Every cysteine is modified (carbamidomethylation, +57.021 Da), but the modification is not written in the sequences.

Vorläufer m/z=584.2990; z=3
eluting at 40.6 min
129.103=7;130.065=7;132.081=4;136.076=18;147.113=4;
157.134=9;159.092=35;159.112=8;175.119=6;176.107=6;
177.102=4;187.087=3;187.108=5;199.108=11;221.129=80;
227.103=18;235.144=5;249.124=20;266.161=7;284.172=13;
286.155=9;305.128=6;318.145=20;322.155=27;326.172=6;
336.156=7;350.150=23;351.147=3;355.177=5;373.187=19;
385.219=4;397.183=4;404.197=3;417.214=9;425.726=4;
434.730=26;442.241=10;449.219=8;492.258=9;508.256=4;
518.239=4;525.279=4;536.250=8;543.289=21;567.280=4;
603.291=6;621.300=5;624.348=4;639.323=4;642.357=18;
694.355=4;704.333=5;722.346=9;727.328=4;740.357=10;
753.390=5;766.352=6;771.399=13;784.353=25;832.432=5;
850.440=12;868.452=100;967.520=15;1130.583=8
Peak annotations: 147.113: y1; 284.172: y2; 385.219: y3; 442.241: y4; 543.289: y5; 642.357: y6; 771.399: y7; 868.452: y8; 434.730: y8(2+); 967.520: y9; 1130.583: y10; 249.124: b2; 336.156: b3; 621.300: b5; 129.103: y1-H2O; 266.161: y2-H2O; 525.279: y5-H2O; 624.348: y6-H2O; 753.390: y7-H2O; 850.440: y8-H2O; 425.726: y8-H2O(2+); 318.145: b3-H2O; 417.214: b4-H2O; 603.291: b5-H2O; 766.352: b6-H2O; 221.129: a2; 159.112: internal-SV-CO; 187.108: internal-SV; 199.108: internal-PE-CO; 227.103: internal-PE; 286.155: internal-VW; 322.155: internal-WY-CO; 326.172: internal-VPE; 350.150: internal-WY; 355.177: internal-SVW-H2O; 373.187: internal-SVW; 397.183: internal-TGTH; 449.219: internal-VWY; 536.250: internal-SVWY; 136.076: immonium Y; 159.092: immonium W
Potential peptides: {"TFSVWYVPEVTGTHK": "very high"}
PTMs: none
Share of listed intensity explained: 82%
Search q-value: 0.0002
Protein match: Filamin-A (FLNA, P21333)
Organism: Homo sapiens
Measured neutral mass: 1749.875 Da

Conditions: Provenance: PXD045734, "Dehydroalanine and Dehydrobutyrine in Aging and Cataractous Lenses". Biological source: Homo sapiens. The digest was prepared with trypsin. Tandem mass spectra were obtained on Q Exactive by means of HCD fragmentation.